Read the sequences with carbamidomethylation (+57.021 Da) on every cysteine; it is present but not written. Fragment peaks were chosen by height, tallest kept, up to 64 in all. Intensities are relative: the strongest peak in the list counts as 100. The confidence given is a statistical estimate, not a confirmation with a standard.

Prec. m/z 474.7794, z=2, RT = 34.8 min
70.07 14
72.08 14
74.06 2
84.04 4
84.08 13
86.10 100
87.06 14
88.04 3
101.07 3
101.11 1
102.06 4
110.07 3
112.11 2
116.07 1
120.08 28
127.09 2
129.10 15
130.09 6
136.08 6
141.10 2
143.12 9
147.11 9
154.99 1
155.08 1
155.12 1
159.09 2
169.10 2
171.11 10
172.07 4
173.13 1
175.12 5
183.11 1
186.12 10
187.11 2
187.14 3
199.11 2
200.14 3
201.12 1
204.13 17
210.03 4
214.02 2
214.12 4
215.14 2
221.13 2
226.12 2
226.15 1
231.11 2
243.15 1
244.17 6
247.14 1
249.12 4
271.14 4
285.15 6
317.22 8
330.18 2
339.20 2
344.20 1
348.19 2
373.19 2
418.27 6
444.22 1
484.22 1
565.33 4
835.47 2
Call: LGNVFTIGK (confidence 99%)
Modified residues: none; Share of listed intensity explained: 77%; Cleavages seen: 8 of 8; Neutral mass: 947.544 Da; Residues whose order the peaks leave open: none
Ions assigned: 72.08 = immonium V | 74.06 = immonium T | 84.08 = immonium K-17 | 86.10 = immonium L/I | 87.06 = immonium N | 101.11 = immonium K | 120.08 = immonium F | 129.10 = y1-18 | 130.09 = y1-17 | 143.12 = a2 | 147.11 = y1 | 171.11 = b2 | 172.07 = internal-GN | 186.12 = y2-18 | 187.11 = y2-17 | 187.14 = internal-TI-28 | 201.12 = y4-17^2+ | 204.13 = y2 | 214.12 = internal-NV | 215.14 = internal-TI | 221.13 = internal-FT-28 | 231.11 = internal-FT-18 | 247.14 = internal-VF | 249.12 = internal-FT | 271.14 = internal-GNV | 285.15 = b3 | 317.22 = y3 | 330.18 = internal-VFT-18 | 348.19 = internal-VFT | 418.27 = y4 | 565.33 = y5 | 835.47 = y8

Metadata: For digestion, trypsin was used. Fragmented using HCD.